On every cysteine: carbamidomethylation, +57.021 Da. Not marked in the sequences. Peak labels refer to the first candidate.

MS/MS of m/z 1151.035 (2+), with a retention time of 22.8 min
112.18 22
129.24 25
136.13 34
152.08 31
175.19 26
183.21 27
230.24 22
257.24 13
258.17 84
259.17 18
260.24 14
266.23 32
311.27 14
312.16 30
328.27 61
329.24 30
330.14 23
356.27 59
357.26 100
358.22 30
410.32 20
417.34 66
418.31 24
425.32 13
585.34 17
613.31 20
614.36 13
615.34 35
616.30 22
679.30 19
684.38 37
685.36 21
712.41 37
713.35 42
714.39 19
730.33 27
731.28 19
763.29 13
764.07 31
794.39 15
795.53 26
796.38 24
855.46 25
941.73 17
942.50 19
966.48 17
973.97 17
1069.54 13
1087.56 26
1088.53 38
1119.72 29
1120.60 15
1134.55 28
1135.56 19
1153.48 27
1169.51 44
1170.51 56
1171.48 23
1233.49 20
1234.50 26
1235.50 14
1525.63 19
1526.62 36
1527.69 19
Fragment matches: 175.19 (y1 +R), 417.34 (y3 +KN), 679.30 (y5 +M[+15.9949]D), 794.39 (y6 +D), 966.48 (y8 +GD), 1233.49 (y11 +GPL), 795.53 (y15^2), 257.24 (b3 +KAG), 356.27 (b4 +V), 613.31 (b6 +PC), 712.41 (b7 +V), 183.21 (b2-17), 328.27 (a4), 425.32 (a5), 585.34 (a6), 684.38 (a7), 418.31 (y3 iso1)
Peptide: KAGVPCVPGSDGPLGDDM[+15.9949]DKNR 90%
Modified residues: oxidation on M18
Chemical formula: C93H153N29O35S2
Explained intensity: 28%
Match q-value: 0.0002
Protein's organism: Escherichia coli
Observed mass: 2300.055 Da

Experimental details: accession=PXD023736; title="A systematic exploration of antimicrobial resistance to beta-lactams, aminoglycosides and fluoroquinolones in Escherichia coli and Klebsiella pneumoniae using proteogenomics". Biological source: Escherichia coli. Experimental condition: material: cell pellet; medium: Mueller-Hinton II broth; time: overnight culture. Proteins were proteolysed with trypsin. Instrument: Orbitrap Fusion Lumos, HCD. Fragment tolerance: 0.5 m/z.